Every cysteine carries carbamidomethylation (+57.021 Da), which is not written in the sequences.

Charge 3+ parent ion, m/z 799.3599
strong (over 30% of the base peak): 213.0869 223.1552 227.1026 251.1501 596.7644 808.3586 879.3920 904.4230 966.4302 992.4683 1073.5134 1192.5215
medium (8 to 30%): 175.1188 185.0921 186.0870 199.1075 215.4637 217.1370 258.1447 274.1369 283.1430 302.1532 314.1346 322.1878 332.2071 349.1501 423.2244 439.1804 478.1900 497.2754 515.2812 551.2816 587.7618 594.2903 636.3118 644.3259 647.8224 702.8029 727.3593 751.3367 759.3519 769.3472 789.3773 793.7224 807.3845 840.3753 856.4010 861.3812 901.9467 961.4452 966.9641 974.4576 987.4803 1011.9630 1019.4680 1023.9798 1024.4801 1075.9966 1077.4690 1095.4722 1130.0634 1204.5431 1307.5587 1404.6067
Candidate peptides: {"NAYEKDGTLPDPESAGDNAEFR": "99%"}
Chemical formula: C101H150N28O40
Precursor mass error: +0.6 ppm
Explained intensity: 57%
Protein match: Adenosylhomocysteinase (SAH1, D7G8Q4)
Location: 150-171
Termini: one end was not made by the enzyme
Ion assignments: y1+ (175.1188) | PD-CO internal (185.0921) | b2+ (186.0870) | PE-CO internal (199.1075) | PD internal (213.0869) | PE internal (227.1026) | EK internal (258.1447) | PES internal (314.1346) | y2+ (322.1878) | b3+ (349.1501) | LPDP internal (423.2244) | PDPE internal (439.1804) | b4+ (478.1900) | y11-H2O++ (587.7618) | y11++ (596.7644) | y5+ (636.3118) | y13++ (702.8029) | y6+ (751.3367) | b14++ (759.3519) | y7+ (808.3586) | b8-H2O+ (861.3812) | b8+ (879.3920) | y9+ (966.4302) | b9-H2O+ (974.4576) | b9+ (992.4683) | y10-H2O+ (1077.4690) | y10+ (1095.4722) | y11+ (1192.5215) | b11+ (1204.5431) | y12+ (1307.5587) | y13+ (1404.6067)

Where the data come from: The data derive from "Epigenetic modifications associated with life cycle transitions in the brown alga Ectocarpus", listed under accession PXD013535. Sample species: Ectocarpus siliculosus. The protease used was trypsin. Instrument = Q Exactive HF-X; fragmentation = HCD.